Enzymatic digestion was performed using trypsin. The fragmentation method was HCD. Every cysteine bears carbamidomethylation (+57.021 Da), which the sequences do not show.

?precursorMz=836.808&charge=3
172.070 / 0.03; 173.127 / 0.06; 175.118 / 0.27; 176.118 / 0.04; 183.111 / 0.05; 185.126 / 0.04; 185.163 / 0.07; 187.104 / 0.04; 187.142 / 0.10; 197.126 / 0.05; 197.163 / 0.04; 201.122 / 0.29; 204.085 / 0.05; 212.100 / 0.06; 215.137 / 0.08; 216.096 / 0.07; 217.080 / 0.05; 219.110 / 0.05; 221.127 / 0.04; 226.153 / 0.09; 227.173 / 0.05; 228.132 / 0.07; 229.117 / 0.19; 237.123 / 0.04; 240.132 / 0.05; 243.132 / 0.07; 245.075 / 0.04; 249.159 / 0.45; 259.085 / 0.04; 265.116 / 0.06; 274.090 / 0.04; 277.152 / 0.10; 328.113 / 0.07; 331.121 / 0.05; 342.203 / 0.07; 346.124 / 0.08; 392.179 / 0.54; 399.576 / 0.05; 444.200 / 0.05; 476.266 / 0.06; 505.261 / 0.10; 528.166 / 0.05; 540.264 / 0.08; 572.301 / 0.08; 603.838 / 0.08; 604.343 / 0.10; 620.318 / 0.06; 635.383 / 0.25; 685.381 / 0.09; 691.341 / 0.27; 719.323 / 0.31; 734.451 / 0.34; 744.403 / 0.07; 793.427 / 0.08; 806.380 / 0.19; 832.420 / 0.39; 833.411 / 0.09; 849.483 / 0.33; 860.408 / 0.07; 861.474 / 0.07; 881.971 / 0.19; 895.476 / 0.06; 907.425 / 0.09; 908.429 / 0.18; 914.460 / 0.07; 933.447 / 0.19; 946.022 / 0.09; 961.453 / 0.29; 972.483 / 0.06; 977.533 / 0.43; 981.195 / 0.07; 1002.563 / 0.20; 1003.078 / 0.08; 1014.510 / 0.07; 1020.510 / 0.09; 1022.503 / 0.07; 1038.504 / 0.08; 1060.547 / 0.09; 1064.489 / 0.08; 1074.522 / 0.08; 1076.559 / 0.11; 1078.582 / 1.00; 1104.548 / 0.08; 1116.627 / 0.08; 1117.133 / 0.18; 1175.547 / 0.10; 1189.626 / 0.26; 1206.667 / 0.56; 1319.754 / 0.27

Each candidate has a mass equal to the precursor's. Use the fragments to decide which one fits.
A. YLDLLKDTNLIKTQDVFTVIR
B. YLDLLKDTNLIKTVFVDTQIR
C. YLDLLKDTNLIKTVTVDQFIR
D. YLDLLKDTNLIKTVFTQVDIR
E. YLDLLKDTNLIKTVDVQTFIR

YLDLLKDTNLIKTQDVFTVIR, listed as A. Number of matched b and y ions: 19 for A, 16 for B, 16 for C, 16 for D and 16 for E.

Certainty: 99%
Ion assignments:
  173.13 int. TV-CO
  175.12 y1
  183.11 int. TV-H2O
  201.12 int. TV
  216.10 int. TN
  217.08 int. DT
  227.17 int. LL
  228.13 int. NL
  229.12 int. LD
  249.16 a2
  277.15 b2
  331.12 int. DTN
  342.20 int. LDL
  392.18 b3
  505.26 b4
  603.84 y10++
  604.34 y10++ isotope
  635.38 y5
  734.45 y6
  849.48 y7
  861.47 b7
  881.97 y15++
  946.02 y16++
  977.53 y8
  1002.56 y17++
  1076.56 b9
  1078.58 y9
  1116.63 y19++
  1117.13 y19++ isotope
  1189.63 b10
  1206.67 y10
  1319.75 y11